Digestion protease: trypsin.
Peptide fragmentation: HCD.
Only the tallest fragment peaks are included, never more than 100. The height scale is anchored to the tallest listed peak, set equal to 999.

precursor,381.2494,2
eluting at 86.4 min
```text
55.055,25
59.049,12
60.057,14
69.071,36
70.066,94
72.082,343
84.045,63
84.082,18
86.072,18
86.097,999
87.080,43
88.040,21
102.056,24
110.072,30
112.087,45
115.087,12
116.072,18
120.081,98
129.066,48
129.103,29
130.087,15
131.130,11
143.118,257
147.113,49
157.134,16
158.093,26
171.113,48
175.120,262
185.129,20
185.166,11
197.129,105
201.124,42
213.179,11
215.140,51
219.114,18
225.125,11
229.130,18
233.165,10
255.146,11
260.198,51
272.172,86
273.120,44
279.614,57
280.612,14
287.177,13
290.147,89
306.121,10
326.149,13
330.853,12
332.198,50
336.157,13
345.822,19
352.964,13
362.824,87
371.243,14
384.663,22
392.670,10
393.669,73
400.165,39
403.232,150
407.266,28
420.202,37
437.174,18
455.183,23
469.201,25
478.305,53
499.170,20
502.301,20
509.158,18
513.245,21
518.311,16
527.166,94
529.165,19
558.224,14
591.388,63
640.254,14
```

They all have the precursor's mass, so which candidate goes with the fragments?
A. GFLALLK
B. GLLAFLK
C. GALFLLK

Answer: B
Matched b and y fragment ions: 3 for A, 7 for B and 4 for C.

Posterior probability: 98%
Explained peaks: 84.082 imm. K-NH3, 86.097 imm. L/I, 120.081 imm. F, 129.103 y1-H2O, 130.087 y1-NH3, 143.118 a2, 147.113 y1, 171.113 b2, 260.198 y2, 332.198 int. LAF, 407.266 y3, 478.305 y4, 502.301 b5, 591.388 y5